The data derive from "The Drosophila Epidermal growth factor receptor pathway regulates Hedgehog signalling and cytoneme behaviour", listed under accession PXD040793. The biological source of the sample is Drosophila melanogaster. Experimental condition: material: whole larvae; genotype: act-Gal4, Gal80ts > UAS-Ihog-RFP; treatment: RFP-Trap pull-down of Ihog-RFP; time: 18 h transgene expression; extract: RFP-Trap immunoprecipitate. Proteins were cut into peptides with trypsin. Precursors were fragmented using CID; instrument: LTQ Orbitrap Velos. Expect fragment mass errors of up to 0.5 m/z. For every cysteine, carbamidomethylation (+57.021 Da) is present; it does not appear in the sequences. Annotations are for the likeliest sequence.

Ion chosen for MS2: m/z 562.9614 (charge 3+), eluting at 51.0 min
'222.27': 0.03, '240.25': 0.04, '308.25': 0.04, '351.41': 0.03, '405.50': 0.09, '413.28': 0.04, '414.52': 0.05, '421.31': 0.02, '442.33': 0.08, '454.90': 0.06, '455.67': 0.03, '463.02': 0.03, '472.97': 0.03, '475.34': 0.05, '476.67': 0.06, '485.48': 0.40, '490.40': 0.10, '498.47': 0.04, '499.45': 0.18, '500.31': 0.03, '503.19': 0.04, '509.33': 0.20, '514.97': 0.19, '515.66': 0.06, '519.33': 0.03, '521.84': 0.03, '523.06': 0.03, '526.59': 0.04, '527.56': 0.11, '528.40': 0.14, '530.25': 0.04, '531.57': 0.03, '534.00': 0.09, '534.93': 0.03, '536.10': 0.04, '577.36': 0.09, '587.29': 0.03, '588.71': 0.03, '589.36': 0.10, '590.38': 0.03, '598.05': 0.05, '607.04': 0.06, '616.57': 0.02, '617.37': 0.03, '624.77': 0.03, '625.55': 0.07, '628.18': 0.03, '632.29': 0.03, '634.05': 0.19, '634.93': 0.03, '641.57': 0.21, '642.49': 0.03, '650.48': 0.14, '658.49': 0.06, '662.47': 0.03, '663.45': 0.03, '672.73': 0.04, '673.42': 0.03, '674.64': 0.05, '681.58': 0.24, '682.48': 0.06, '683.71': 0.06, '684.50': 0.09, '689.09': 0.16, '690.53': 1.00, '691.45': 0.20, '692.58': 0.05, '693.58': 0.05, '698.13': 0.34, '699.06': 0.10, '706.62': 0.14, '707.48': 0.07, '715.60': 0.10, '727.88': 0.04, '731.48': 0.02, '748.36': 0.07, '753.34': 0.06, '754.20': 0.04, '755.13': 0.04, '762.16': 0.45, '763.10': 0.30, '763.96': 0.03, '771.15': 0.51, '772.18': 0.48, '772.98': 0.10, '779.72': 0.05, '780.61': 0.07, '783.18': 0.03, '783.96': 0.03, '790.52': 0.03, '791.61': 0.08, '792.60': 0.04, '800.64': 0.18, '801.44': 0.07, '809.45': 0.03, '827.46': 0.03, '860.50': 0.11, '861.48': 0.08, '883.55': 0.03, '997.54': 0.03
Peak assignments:
  475.34 y_4
  589.36 y_5
  827.46 y_7
  634.05 y_10++
  800.64 y_13++
  534.00 y_13+++
  308.25 b_3
  421.31 b_4
  577.36 b_5
  860.50 b_7
  997.54 b_8
  499.45 b_8++
  650.48 b_11++
  771.15 b_13++
  681.58 y_11-H2O++
  791.61 y_13-H2O++
  490.40 b_8-H2O++
  641.57 b_11-H2O++
  698.13 b_12-H2O++
  762.16 b_13-H2O++
  690.53 y_6 or y_11++
  590.38 y_5 iso1
  861.48 b_7 iso1
ID: SGYLRPWHTNSLQK [99%]
Molecular formula: C76H115N23O21
Monoisotopic mass: 1685.8638 Da
Mass error: -0.8 ppm
Explained intensity: 44%
Backbone bonds with an ion: 10 of 13
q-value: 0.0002
Source protein: Protein lethal(2)essential for life (l(2)efl, P82147)
Neutral mass: 1685.862 Da